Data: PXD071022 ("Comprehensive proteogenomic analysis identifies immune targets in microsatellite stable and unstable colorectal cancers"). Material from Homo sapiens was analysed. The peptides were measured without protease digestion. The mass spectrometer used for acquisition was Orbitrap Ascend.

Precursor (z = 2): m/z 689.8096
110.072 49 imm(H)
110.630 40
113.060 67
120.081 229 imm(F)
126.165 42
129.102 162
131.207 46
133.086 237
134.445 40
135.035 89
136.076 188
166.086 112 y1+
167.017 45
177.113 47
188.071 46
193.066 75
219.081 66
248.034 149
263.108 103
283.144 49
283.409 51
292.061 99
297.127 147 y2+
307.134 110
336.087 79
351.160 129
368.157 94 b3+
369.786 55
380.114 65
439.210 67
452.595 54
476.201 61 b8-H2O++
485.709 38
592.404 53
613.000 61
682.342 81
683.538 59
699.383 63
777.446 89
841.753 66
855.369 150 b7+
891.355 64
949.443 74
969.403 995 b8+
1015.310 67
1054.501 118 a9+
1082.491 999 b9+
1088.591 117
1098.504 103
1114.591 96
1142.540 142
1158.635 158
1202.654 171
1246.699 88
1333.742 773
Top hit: TEHPENFNLMF - near certain, 99%
Modified residues: none | Elemental formula: C62H87N15O19S | Precursor mass error: +1.7 ppm | Intensity explained: 39% | Backbone bonds with an ion: 5 of 10 | From protein: Tetratricopeptide repeat protein 7A (TTC7A, Q9ULT0) | Species: Homo sapiens | Precursor neutral mass: 1377.605 Da